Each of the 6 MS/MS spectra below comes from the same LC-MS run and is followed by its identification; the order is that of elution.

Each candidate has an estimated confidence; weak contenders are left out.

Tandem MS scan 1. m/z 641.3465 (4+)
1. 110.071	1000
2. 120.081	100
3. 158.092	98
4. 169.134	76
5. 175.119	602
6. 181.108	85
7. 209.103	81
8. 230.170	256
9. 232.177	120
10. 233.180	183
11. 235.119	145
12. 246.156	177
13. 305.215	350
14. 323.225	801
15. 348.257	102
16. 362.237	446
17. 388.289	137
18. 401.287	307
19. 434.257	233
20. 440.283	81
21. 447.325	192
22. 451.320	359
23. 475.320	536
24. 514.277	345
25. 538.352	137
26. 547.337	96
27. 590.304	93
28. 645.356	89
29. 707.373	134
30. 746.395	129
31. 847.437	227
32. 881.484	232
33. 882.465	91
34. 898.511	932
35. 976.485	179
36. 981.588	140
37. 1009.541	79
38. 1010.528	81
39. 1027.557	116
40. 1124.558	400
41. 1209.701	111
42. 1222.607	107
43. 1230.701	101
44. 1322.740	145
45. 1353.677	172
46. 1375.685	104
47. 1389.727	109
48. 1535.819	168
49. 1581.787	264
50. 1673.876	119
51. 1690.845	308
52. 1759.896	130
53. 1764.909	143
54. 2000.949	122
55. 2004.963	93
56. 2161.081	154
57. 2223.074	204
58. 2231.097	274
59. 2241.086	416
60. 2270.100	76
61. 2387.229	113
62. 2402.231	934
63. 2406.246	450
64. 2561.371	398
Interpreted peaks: 175.119 -> y1, 401.287 -> y3, 645.356 -> y5, 898.511 -> y7, 1027.557 -> y8, 514.277 -> y8++, 1353.677 -> y11, 1581.787 -> y13, 434.257 -> b1, 981.588 -> b3, 1209.701 -> b5, 1535.819 -> b8, 158.092 -> y1-NH3, 881.484 -> y7-NH3, 1009.541 -> y8-H2O, 1010.528 -> y8-NH3, 1222.607 -> y10-NH3, 305.215 -> cleaved tag
Proposed sequence: (tmtpro)-EK(tmtpro)DVENPDEPREDLLR
Posterior probability: 0.99
Intensity explained: 29%
Precursor neutral mass: 2561.357 Da
Order not shown by the fragments: K2-D3, V4-E5, N6-D8, P10-R11, E12-D13

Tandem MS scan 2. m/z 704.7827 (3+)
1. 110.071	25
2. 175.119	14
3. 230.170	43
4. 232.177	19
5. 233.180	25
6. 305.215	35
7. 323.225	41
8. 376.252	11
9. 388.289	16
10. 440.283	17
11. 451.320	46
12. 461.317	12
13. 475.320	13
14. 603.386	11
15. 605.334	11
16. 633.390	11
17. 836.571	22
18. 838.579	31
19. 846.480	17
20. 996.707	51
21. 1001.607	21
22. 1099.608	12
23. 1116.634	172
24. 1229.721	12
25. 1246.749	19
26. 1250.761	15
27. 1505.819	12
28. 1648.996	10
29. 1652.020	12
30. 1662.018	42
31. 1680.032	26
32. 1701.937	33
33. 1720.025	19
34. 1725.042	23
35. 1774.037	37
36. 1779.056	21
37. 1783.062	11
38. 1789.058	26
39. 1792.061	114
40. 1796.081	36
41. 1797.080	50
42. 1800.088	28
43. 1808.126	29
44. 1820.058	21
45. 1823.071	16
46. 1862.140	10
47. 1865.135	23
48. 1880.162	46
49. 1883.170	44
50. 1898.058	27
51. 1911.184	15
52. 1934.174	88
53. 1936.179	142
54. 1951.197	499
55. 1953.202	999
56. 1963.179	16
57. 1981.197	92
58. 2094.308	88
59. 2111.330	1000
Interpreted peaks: 451.320 -> y1, 996.707 -> y3, 1652.020 -> y9, 461.317 -> b1, 1001.607 -> b6, 1116.634 -> b7, 1229.721 -> b8, 1662.018 -> b9, 1099.608 -> b7-NH3, 305.215 -> cleaved tag
Proposed sequence: (tmtpro)-RVQLAEDLK(tmtpro)K(tmtpro)
Posterior probability: 0.90
Intensity explained: 9%
Precursor neutral mass: 2111.326 Da
Order not shown by the fragments: V2-E6

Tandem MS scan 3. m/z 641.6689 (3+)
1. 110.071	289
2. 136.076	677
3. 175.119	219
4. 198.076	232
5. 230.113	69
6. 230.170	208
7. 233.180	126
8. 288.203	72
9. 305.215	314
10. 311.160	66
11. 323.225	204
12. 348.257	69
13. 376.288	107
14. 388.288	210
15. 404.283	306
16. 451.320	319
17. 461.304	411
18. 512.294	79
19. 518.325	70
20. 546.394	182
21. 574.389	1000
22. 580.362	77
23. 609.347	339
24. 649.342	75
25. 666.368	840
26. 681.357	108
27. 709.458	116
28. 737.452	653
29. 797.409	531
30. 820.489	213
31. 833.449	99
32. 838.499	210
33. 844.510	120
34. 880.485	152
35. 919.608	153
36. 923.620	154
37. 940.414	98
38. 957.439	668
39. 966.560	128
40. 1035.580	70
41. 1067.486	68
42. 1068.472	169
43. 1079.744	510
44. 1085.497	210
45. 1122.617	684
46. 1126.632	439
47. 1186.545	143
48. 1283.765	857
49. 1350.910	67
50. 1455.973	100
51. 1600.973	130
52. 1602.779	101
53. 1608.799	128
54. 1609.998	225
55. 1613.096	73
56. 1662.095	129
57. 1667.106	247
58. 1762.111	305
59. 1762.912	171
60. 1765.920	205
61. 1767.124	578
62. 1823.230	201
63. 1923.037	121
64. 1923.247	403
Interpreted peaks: 175.119 -> y1, 288.203 -> y2, 512.294 -> y4, 609.347 -> y5, 666.368 -> y6, 797.409 -> y7, 957.439 -> y8, 1085.497 -> y9, 1186.545 -> y10, 404.283 -> b1, 461.304 -> b2, 574.389 -> b3, 737.452 -> b4, 838.499 -> b5, 966.560 -> b6, 649.342 -> y6-NH3, 940.414 -> y8-NH3, 1067.486 -> y9-H2O, 1068.472 -> y9-NH3, 820.489 -> b5-H2O, 376.288 -> a1, 546.394 -> a3, 709.458 -> a4, 230.113 -> int. TQ, 110.071 -> H immonium, 136.076 -> Y immonium, 305.215 -> cleaved tag
Proposed sequence: (tmtpro)-VGLYTQC(cam)MGPSHLR
Posterior probability: 0.99
Intensity explained: 50%
Precursor neutral mass: 1921.985 Da
Order not shown by the fragments: S11-H12

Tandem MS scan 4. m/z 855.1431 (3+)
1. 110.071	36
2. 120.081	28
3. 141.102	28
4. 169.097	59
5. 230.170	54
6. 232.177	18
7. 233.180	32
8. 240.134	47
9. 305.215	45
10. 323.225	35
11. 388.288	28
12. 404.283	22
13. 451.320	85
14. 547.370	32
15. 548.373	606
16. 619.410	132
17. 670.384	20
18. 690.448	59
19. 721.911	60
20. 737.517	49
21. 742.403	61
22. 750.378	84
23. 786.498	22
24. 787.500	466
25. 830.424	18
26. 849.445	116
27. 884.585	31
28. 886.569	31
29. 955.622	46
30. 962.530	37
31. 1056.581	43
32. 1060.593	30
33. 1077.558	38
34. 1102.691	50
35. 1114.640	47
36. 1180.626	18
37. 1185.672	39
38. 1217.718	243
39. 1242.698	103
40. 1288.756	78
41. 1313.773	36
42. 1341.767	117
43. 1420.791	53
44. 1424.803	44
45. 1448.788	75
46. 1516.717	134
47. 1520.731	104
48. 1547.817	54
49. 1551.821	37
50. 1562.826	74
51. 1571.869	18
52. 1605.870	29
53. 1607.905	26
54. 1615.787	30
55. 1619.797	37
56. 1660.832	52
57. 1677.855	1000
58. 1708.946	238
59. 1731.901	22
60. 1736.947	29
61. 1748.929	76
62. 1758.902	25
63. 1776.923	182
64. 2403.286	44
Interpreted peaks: 451.320 -> y1, 548.373 -> y2, 619.410 -> y3, 690.448 -> y4, 787.500 -> y5, 886.569 -> y6, 737.517 -> b1, 884.585 -> b2, 955.622 -> b3, 1102.691 -> b4, 1217.718 -> b5, 1288.756 -> b6, 1448.788 -> b7, 1562.826 -> b8, 1677.855 -> b9, 1776.923 -> b10, 1660.832 -> b9-NH3, 830.424 -> b9-H2O++, 1758.902 -> b10-H2O, 1420.791 -> a7, 1748.929 -> a10, 141.102 -> int. PA-CO, 169.097 -> int. PA, 240.134 -> int. PAA, 120.081 -> F immonium, 305.215 -> cleaved tag
Proposed sequence: (tmtpro)-K(tmtpro)FAFDAC(cam)NDVPAAPK(tmtpro)
Posterior probability: 0.99
Intensity explained: 65%
Precursor neutral mass: 2562.407 Da
Order not shown by the fragments: none

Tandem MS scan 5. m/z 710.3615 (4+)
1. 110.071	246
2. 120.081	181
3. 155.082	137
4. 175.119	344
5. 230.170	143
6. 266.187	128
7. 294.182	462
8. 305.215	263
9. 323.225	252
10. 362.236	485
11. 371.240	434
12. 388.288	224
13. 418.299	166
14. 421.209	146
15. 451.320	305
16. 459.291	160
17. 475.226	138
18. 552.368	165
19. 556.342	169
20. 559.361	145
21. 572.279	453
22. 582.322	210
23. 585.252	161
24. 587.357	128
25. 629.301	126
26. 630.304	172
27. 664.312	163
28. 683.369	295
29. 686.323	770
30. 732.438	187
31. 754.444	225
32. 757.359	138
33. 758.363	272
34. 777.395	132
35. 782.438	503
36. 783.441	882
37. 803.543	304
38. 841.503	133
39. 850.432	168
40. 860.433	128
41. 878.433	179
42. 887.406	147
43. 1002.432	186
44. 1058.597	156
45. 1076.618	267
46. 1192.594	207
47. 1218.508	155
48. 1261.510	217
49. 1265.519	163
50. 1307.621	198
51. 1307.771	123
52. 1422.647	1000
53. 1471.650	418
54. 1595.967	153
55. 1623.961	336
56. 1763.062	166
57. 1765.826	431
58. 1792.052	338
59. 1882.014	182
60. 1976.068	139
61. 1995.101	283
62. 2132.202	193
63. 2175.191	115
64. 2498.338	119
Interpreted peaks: 175.119 -> y1, 475.226 -> y5, 572.279 -> y6, 629.301 -> y7, 686.323 -> y8, 757.359 -> y9, 362.236 -> b1, 459.291 -> b2, 556.342 -> b3, 782.438 -> b5, 754.444 -> a5, 294.182 -> int. PPV, 421.209 -> int. PPPE, 585.252 -> int. PGVSED, 587.357 -> int. PPVPPV, 305.215 -> cleaved tag
Proposed sequence: (tmtpro)-GPPPEPPVPPVPGVSEDEAGGPGGADR
Posterior probability: 0.90
Intensity explained: 29%
Precursor neutral mass: 2837.417 Da
Order not shown by the fragments: P4-E5, P6-E18, G23-D26

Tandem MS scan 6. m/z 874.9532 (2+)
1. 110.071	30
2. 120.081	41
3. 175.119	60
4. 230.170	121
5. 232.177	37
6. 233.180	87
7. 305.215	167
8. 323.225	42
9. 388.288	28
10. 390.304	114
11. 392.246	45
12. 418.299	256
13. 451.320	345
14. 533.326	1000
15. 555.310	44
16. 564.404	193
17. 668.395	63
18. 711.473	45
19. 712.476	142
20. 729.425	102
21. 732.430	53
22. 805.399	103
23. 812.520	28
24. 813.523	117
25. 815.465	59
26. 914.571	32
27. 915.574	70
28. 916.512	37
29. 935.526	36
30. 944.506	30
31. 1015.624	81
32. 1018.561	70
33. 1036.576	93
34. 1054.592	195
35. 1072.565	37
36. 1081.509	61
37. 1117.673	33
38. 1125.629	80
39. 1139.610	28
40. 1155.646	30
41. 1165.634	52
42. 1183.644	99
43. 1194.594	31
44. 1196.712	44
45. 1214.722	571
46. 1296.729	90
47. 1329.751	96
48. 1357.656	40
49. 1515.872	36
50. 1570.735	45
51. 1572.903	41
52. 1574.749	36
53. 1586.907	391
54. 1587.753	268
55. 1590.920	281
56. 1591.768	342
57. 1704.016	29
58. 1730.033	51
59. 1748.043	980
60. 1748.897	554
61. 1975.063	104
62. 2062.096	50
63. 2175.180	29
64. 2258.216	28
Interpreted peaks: 175.119 -> y1, 805.399 -> y8, 1081.509 -> y10, 1194.594 -> y11, 1357.656 -> y12, 392.246 -> b1, 555.310 -> b2, 668.395 -> b3, 815.465 -> b4, 944.506 -> b5, 1072.565 -> b7, 916.512 -> a5, 1748.897 -> parent, 120.081 -> F immonium, 305.215 -> cleaved tag
Proposed sequence: (tmtpro)-SYIFEGALGMSNR
Posterior probability: 0.90
Intensity explained: 16%
Precursor neutral mass: 1747.892 Da
Order not shown by the fragments: G6-A7, L8-N12

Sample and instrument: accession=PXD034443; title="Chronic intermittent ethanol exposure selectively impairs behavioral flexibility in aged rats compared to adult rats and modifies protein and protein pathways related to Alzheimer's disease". In terms of species, the sample is from Rattus norvegicus. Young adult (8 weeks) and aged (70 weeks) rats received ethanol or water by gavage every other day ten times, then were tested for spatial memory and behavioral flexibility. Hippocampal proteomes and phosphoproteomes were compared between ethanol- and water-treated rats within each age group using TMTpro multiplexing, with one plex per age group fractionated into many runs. Proteolytic enzyme: trypsin. Data were collected on Q Exactive HF.